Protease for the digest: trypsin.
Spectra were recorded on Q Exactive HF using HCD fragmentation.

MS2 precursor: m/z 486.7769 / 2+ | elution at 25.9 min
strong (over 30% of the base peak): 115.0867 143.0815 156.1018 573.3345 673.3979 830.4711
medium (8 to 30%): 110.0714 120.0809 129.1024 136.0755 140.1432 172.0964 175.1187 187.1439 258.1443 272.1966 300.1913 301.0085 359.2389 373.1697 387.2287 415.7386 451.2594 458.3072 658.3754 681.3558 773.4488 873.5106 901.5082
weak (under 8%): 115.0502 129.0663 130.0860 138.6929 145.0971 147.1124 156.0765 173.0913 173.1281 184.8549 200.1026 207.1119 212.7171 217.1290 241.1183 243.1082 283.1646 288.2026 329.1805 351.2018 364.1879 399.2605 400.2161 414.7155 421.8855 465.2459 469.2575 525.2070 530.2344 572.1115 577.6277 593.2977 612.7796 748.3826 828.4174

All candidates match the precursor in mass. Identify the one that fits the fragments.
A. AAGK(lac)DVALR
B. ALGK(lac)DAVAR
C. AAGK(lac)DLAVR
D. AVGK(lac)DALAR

Select A (AAGK(lac)DVALR). b and y ions matched: 14 for A, 3 for B, 12 for C and 4 for D.

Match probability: 90%
Assigned peaks: a2 115.0867, int(AG) 129.0663, b2 143.0815, y1 175.1187, b3 200.1026, int(GK(lac)) 258.1443, y2 288.2026, int(AGK(lac)) 329.1805, y3 359.2389, int(GK(lac)D) 373.1697, y6 2+ 387.2287, b4 400.2161, y7 2+ 415.7386, y8 2+ 451.2594, y4 458.3072, y5 573.3345, y6 773.4488, y7 830.4711, y8 901.5082